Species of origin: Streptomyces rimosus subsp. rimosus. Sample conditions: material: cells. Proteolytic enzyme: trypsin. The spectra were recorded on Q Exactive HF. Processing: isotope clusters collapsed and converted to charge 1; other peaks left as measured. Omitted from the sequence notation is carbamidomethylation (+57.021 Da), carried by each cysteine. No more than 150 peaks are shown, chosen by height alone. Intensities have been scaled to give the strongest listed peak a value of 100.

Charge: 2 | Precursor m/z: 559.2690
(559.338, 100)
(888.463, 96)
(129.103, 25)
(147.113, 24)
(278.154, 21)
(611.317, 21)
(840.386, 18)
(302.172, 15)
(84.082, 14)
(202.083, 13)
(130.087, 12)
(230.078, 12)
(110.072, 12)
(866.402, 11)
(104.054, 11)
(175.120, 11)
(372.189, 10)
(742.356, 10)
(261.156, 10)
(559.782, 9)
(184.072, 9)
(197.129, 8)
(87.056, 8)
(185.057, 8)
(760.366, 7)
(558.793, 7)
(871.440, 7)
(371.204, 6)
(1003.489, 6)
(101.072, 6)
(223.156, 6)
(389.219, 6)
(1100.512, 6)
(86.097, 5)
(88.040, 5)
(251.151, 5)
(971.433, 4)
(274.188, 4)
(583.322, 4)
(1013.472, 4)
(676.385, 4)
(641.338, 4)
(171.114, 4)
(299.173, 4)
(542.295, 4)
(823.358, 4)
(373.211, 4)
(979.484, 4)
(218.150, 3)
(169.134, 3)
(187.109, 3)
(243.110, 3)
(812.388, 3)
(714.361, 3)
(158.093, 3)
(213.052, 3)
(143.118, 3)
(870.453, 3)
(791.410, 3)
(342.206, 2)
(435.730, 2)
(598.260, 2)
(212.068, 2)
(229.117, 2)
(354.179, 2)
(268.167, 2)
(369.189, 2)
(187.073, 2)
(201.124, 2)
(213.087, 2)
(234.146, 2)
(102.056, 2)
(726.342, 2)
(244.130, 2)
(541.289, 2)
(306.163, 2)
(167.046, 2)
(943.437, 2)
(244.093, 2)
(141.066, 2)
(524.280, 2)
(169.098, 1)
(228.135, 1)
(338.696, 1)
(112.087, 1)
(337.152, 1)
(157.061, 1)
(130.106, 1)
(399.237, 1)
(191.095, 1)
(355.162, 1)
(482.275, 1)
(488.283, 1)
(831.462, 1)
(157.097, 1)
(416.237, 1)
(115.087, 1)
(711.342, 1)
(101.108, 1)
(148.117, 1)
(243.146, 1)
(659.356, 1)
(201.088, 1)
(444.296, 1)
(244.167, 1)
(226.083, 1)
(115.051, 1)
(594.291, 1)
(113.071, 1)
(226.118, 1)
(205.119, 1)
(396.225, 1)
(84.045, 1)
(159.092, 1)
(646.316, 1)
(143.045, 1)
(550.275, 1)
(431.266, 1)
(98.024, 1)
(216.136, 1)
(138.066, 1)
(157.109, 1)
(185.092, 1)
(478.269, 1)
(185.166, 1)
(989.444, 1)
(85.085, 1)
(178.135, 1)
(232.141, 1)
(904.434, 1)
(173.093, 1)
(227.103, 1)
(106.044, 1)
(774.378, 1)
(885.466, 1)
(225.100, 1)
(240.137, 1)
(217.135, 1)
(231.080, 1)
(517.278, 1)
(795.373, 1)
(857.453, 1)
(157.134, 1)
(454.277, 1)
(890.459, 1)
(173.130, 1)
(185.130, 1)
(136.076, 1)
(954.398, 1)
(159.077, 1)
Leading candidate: NDPDRLEMK
Est. probability: 0.99
Not ruled out: none
Chemical formula: C45H76N14O17S
Matched intensity: 48%
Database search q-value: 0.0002
From protein: Large ribosomal subunit protein bL33 (rpmG2, A0ABY3Z4G1)
Residues: 30-38
Neutral mass: 1116.523 Da
Fragment ions: 888.463: y7, 129.103: y1-18, 147.113: y1, 278.154: y2, 611.317: int(PDRLE), 840.386: b7, 84.082: immonium K-17, 202.083: a2, 130.087: y1-17, 230.078: b2, 104.054: immonium M, 742.356: int(PDRLEM), 87.056: a1, 871.440: y7-17, 1003.489: y8, 86.097: immonium L/I, 88.040: immonium D, 971.433: b8, 676.385: y5, 823.358: b7-17, 812.388: a7, 213.052: b2-17, 870.453: y7-18, 791.410: y6, 435.730: y7-18^2, 598.260: b5, 212.068: b2-18, 369.189: int(PDR), 213.087: int(DP), 102.056: immonium E, 943.437: a8, 338.696: y5^2, 112.087: immonium R-17, 130.106: y1-18 iso1, 399.237: int(RLE), 482.275: int(PDRL), 711.342: b6, 101.108: immonium K, 148.117: y1 iso1, 659.356: y5-17, 84.045: immonium E-18, 185.092: int(DP-28), 85.085: immonium K-17 iso1, 774.378: y6-17, 231.080: b2 iso1, 954.398: b8-17